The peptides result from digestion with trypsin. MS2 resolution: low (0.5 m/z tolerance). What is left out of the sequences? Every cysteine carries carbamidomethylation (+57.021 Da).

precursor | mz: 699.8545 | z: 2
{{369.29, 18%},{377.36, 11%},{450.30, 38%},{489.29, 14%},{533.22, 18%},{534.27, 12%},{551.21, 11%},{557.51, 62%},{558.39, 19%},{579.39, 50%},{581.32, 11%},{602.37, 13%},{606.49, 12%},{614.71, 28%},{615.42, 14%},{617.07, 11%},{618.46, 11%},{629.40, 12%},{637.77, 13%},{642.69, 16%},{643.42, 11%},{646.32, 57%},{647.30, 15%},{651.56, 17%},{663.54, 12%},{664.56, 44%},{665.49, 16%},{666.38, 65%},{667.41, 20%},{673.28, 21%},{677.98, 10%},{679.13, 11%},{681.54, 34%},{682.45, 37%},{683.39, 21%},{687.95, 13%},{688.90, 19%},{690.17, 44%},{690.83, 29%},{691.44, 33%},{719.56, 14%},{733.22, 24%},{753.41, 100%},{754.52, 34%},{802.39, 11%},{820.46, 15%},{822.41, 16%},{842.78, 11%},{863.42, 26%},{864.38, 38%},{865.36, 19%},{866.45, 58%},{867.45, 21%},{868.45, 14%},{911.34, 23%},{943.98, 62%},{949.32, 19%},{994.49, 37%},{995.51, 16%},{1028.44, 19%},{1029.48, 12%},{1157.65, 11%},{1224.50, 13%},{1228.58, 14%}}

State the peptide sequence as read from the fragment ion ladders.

The neutral mass of the precursor (m/z 699.8545, 2+) is 1397.694 Da.

y ions in order from the C-terminus, measured from water plus a proton (19.018):
y? 450.30: +431.28 = an unread stretch
y? 579.39: +129.09 = E
y? 666.38: +86.99 = S
y? 753.41: +87.03 = S
y? 866.45: +113.04 = L/I
y? 994.49: +128.04 = K/Q
y? 1157.65: +163.16 = Y
y? 1228.58: +70.93 = A
Intact peptide (MH+) less the final y ion: 170.12 = possibly A + V, or G + L/I (order not shown)

We read the b series from the N-terminus, starting from a proton (1.007):
b? 533.22: +532.21 = an unread stretch
b? 646.32: +113.10 = L/I
b? 820.46: +174.14 = a mass that would fit S + S
b? 1224.50: +404.04 = an unread stretch
Step from the final b ion to the whole peptide (MH+ - H2O): 156.19 = R

Across the two ladders, b 1224.50 to the complement of y 450.30: 275.09 = possibly C(+57.02) + D, or F + K/Q, or K/Q + M(+15.99) (order not shown)

Result: [170.12]AY(K/Q)LSSE[275.09]R, incomplete where a mass is shown. Read L as L or I.

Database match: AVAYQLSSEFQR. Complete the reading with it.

Gap 170.12 -> AV (170.106)
Gap 275.09 -> FQ (275.127)
Its calculated mass is 1397.694 Da, and the precursor gives 1397.694.

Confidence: 99%
Peaks accounted for: {"377.36": "y(6)^2 or a(4)", "450.30": "y(3)", "533.22": "b(5)", "579.39": "y(4)", "629.40": "b(6)-NH3", "646.32": "b(6)", "647.30": "b(6) 13C", "664.56": "y(11)^2", "666.38": "y(5)", "667.41": "y(5) 13C", "690.83": "precursor-H2O^2", "753.41": "y(6)", "754.52": "y(6) 13C", "802.39": "b(8)-H2O", "820.46": "b(8)", "866.45": "y(7)", "867.45": "y(7) 13C", "994.49": "y(8)", "995.51": "y(8) 13C", "1157.65": "y(9)", "1224.50": "b(11)", "1228.58": "y(10)"}